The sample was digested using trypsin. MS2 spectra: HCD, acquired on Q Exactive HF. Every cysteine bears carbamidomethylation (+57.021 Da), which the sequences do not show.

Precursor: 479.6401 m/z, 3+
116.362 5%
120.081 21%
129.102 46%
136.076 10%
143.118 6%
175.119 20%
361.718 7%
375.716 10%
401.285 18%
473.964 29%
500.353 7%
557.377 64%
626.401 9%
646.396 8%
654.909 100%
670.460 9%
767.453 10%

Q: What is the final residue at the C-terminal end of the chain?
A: Arginine, written R.

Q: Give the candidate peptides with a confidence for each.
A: KGLRPSQIGVILR (high, 99%)

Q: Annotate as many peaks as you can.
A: 175.119: y(1); 401.285: y(3); 500.353: y(4); 557.377: y(5); 670.460: y(6); 626.401: y(11)++; 654.909: y(12)++; 767.453: b(7); 646.396: y(12)-NH3++; 375.716: b(7)-NH3++; 473.964: precursor-NH3+++

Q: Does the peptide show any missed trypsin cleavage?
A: The sequence shows 1: after K1.

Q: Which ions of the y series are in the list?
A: y1, y3, y4, y5, y6, y11 and y12.